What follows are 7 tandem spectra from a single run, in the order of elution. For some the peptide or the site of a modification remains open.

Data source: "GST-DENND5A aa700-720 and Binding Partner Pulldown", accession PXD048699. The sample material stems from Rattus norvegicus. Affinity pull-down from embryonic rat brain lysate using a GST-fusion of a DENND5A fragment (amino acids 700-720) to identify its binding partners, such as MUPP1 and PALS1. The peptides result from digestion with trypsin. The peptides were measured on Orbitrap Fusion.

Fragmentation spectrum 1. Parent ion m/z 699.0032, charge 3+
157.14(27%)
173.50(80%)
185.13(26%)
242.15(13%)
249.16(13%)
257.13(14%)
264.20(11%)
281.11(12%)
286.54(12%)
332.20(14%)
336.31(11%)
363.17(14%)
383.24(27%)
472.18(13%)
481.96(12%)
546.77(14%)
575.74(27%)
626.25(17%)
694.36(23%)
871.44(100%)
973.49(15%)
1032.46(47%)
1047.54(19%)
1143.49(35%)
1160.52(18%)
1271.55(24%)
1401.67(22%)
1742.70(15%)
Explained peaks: 383.24 is y3 +HVK, 871.44 is y7, 1032.46 is y8 +C[Carboxymethyl], 1160.52 is y9 +Q, 1401.67 is y11 +LQ, 185.13 is b2 +IA, 332.20 is b3 +F, 694.36 is b6 +AQY, 1143.49 is y9-NH3, 1271.55 is y10-NH3, 157.14 is a2, 242.15 is internal-LQ, 363.17 is internal-AQY
Possible sequences:
1) IAFAQYLQQC[Carboxymethyl]PFEDHVK - 0.90
Modified residues: carboxymethylation on C10; Precursor error: -0.1 ppm; From protein: Albumin (ALB, P02768); Termini: one end was not made by the enzyme; Residues whose order the peaks leave open: I1-A2, A4-Y6, L7-Q8, P11-D14, H15-K17

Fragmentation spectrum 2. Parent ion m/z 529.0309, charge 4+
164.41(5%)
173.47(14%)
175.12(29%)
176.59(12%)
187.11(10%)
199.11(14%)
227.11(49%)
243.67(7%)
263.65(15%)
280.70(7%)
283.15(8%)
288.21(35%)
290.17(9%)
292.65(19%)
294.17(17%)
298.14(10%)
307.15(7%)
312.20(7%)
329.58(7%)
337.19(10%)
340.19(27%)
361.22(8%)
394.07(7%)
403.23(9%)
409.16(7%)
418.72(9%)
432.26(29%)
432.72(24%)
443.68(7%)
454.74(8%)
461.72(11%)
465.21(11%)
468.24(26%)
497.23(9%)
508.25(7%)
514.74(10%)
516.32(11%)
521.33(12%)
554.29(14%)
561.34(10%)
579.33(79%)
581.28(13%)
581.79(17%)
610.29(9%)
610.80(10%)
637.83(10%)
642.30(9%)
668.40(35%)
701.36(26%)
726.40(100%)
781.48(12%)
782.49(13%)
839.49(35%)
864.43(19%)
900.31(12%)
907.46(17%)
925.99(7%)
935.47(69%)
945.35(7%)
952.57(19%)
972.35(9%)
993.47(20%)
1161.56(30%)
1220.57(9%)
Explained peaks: 175.12 is y1 +R, 361.22 is y2 +K[Carboxymethyl], 432.26 is y3 +A, 579.33 is y4 +F, 290.17 is y4++, 726.40 is y5 +F, 839.49 is y6 +L, 952.57 is y7 +L, 294.17 is b2 +RH, 554.29 is b4 +PY, 701.36 is b5 +F, 864.43 is b6 +Y, 432.72 is b6++, 935.47 is b7 +A, 468.24 is b7++, 1161.56 is b9 +PE, 581.28 is b9++, 637.83 is b10++ +L, 187.11 is b3-H2O++, 508.25 is b8-NH3++, 907.46 is a7, 199.11 is internal-PE-CO, 227.11 is internal-PE, 298.14 is internal-APE, 340.19 is internal-PEL, 642.30 is internal-PYFYA, 581.79 is b9++ M+1
Possible sequences:
1) RHPYFYAPELLFFAK[Carboxymethyl]R - 0.75

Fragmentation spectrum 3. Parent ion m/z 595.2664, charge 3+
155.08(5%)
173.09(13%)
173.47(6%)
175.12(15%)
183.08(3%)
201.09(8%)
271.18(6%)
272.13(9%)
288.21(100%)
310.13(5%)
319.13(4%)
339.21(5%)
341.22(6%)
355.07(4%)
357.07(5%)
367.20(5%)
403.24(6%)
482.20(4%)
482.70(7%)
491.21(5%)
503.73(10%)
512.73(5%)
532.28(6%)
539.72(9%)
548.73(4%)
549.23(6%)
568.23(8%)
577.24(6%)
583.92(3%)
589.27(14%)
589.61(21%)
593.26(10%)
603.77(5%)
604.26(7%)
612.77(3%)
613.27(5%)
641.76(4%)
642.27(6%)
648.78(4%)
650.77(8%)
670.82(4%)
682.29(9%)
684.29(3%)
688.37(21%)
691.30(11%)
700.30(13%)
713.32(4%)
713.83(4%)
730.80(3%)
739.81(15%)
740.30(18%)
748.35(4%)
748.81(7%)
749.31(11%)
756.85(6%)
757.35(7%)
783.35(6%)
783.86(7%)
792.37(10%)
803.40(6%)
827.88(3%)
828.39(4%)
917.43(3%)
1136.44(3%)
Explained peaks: 175.12 is y1 +R, 288.21 is y2 +L, 403.24 is y3 +D, 532.28 is y4 +E, 688.37 is y6 +GV, 803.40 is y7 +D, 917.43 is y8 +N, 650.77 is y11++ +D[Cation:Ca]MV, 700.30 is y12++ +V, 756.85 is y13++ +L, 792.37 is y14++ +A, 827.88 is y15++ +A, 201.09 is b2 +EA, 272.13 is b3 +A, 271.18 is y2-NH3, 641.76 is y11-H2O++, 691.30 is y12-H2O++, 783.35 is y14-H2O++, 783.86 is y14-NH3++, 183.08 is b2-H2O, 367.20 is b4-H2O, 1136.44 is b11-NH3, 173.09 is a2, 589.27 is precursor-H2O+++, 589.61 is precursor-NH3+++, 642.27 is y11-H2O++ M+1, 757.35 is y13++ M+1
Possible sequences:
1) EAALVDMVNDGVEDLR with a calcium ion in place of two protons (+37.947 Da); the site is not settled - 0.90

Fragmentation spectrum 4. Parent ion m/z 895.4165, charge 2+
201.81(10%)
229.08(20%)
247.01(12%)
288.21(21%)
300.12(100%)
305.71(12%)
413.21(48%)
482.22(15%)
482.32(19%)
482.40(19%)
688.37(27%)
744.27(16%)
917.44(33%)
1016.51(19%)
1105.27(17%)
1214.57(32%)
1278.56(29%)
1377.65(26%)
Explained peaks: 288.21 is y2 +LR, 688.37 is y6, 917.44 is y8 +ND, 1016.51 is y9 +V, 1278.56 is y11 +DM[Oxidation], 1377.65 is y12 +V, 229.08 is b2 +[Formyl]-EA, 300.12 is b3 +A, 413.21 is b4 +L, 1214.57 is y11-CH4SO
Possible sequences:
1) [Formyl]-EAALVDM[Oxidation]VNDGVEDLR - 0.90
Modified residues: formylation on the N-terminus and oxidation on M7; Precursor error: -0.9 ppm; Residues whose order the peaks leave open: E1-A2, D6-M7, N9-D10, G11-D14, L15-R16

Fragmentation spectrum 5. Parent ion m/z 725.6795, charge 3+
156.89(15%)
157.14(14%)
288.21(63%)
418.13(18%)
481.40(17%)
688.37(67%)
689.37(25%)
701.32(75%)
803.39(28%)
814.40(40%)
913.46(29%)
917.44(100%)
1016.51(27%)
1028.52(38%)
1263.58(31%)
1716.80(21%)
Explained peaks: 288.21 is y2 +LR, 688.37 is y6, 803.39 is y7 +D, 917.44 is y8 +N, 1016.51 is y9 +V, 701.32 is b6, 814.40 is b7 +L, 913.46 is b8 +V
Possible sequences:
1) DQK[Carboxymethyl]EAALVDMVNDGVEDLR - 0.35

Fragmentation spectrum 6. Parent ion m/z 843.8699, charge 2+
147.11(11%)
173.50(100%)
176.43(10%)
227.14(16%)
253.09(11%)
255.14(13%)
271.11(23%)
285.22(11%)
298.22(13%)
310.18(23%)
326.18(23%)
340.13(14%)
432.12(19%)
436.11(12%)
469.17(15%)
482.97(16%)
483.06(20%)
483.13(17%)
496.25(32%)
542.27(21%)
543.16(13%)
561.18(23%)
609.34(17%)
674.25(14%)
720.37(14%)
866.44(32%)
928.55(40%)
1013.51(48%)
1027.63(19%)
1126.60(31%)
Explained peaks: 147.11 is y1 +K, 310.18 is y2 +Y, 496.25 is y4 +GE, 609.34 is y5 +L, 866.44 is y7 +EQ, 1013.51 is y8 +F, 1126.60 is y9 +L, 271.11 is b2 +[Formyl]-QN, 432.12 is b3 +C[Carboxymethyl], 561.18 is b4 +E, 674.25 is b5 +L, 720.37 is y6-NH3, 253.09 is b2-H2O, 543.16 is b4-H2O
Possible sequences:
1) [Formyl]-QNC[Carboxymethyl]ELFEQLGEYK - 0.90
Modified residues: formylation on the N-terminus and carboxymethylation on C3; Precursor error: +0.6 ppm; From protein: Albumin (ALB, P02768); Residues whose order the peaks leave open: Q1-N2, E7-Q8, G10-E11

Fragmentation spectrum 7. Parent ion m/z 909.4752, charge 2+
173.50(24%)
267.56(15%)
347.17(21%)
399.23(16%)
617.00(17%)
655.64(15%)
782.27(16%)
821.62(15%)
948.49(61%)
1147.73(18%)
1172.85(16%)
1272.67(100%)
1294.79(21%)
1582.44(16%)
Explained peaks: 347.17 is y3 +GS[Formyl]R, 948.49 is y8, 1272.67 is y11 +PNL, 399.23 is b4
Possible sequences:
1) LGLDFPNLPYLIDGS[Formyl]R - 0.35